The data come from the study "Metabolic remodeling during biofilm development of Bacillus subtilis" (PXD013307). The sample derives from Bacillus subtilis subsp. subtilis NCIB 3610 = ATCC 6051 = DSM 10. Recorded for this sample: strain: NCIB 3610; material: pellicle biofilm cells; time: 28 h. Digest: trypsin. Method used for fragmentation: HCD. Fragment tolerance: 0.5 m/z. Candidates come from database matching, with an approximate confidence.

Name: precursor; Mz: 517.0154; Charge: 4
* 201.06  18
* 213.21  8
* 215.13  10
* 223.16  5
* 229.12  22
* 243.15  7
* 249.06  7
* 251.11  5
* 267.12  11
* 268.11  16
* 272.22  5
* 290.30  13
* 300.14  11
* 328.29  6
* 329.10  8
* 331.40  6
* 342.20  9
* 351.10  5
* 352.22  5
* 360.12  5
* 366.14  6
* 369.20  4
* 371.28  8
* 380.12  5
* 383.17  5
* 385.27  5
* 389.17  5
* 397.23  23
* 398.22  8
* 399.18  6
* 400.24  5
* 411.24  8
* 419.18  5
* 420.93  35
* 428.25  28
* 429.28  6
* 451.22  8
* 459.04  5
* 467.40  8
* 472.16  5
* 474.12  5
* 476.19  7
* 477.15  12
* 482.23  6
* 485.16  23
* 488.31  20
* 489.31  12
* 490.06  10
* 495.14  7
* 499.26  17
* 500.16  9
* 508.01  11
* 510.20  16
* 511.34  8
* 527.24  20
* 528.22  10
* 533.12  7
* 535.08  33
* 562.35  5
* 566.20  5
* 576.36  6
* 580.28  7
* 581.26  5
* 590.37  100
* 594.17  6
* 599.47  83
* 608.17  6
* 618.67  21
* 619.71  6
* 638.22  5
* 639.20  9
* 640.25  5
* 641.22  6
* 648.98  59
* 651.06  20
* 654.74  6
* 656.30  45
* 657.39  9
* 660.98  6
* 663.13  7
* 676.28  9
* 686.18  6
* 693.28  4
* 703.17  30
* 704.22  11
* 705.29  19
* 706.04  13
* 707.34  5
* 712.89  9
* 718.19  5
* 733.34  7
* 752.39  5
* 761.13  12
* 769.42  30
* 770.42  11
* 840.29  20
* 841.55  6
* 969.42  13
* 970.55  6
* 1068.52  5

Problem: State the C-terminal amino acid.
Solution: Arginine, symbol R.

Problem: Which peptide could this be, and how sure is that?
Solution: KMPAVELVEVEHLGNEDR
ID confidence: high, 99%
Runners-up: none

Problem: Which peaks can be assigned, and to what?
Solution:
419.18  y3
533.12  y4
267.12  y4++
590.37  y5
703.17  y6
840.29  y7
420.93  y7++
969.42  y8
485.16  y8++
1068.52  y9
535.08  y9++
599.47  y10++
648.98  y11++
705.29  y12++
428.25  b4
527.24  b5
656.30  b6
769.42  b7
752.39  b7-NH3
499.26  b9++ or a5
429.28  b4 13C
657.39  b6 13C
704.22  y6 13C
770.42  b7 13C
970.55  y8 13C

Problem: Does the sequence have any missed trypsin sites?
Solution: n = 1; after K1.

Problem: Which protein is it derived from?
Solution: Deoxyuridine 5'-triphosphate nucleotidohydrolase YncF (yncF, O31801), residues 118 to 135.